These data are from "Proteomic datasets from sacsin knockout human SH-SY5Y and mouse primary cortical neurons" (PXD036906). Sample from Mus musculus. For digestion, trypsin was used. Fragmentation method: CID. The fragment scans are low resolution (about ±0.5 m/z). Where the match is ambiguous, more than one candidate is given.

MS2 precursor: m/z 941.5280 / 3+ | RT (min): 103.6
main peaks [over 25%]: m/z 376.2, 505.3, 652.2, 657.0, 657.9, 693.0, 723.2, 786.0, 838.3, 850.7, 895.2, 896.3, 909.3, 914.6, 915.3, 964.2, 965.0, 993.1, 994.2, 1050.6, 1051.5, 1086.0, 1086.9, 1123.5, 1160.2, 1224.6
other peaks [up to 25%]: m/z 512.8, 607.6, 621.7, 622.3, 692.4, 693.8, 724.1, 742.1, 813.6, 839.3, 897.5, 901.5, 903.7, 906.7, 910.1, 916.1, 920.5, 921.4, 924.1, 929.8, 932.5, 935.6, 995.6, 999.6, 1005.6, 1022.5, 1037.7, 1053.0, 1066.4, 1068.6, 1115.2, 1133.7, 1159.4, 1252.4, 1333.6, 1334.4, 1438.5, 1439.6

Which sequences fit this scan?
[+229.1629]-ILK[+229.1629]PNFAAAWEEVGDAFEK[+229.1629] 0.99

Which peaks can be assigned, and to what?
376.2: y1
505.3: y2
512.8: b5++
621.7: b7++
652.2: y3
693.0: b9++
723.2: y4
724.1: y4 M+1
786.0: b10++
813.6: b3
838.3: y5
839.3: y5 M+1
850.7: b11++
895.2: y6
896.3: y6 M+1
915.3: b12++
935.6: precursor-H2O+++
965.0: b13++
993.1: b14++
1005.6: y16++
1050.6: b15++
1086.0: b16++
1123.5: y8
1159.4: b17++
1224.6: b18++ or b7-H2O
1252.4: y9
1438.5: y10
1439.6: y10 M+1

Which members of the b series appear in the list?
b3, b5, b7, b9, b10, b11, b12, b13, b14, b15, b16 and b17.

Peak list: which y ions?
y1, y2, y3, y4, y5, y6, y8, y9, y10 and y16.